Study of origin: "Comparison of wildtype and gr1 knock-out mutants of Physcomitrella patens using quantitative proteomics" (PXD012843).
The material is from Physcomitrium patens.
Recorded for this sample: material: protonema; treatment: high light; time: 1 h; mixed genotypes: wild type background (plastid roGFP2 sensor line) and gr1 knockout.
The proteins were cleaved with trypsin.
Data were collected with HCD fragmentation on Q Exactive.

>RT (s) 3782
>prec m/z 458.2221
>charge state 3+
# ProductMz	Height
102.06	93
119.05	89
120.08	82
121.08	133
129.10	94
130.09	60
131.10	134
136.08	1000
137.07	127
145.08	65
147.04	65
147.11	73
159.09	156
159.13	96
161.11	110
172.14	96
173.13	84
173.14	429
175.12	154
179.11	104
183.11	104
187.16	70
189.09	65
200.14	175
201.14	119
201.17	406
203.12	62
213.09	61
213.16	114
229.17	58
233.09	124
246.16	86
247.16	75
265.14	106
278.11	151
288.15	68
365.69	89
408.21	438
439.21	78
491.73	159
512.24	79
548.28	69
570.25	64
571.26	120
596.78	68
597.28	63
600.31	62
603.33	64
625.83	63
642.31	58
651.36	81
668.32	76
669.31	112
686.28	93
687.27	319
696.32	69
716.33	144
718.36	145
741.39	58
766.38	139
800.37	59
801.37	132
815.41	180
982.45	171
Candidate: YNISEDAYNKR 0.99
Mods: none
Chemical formula: C59H89N17O21
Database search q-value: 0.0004
Organism: Physcomitrium patens
Residues whose order the peaks leave open: Y1-N2, S4-E5, A7-K10
Peak identities: imm E (102.06); imm Y (136.08); y1 (175.12); b2 (278.11); y7-H2O²⁺ (439.21); y8²⁺ (491.73); y9²⁺ (548.28); y10-NH3²⁺ (596.78); y5 (651.36); y6 (766.38); y8 (982.45)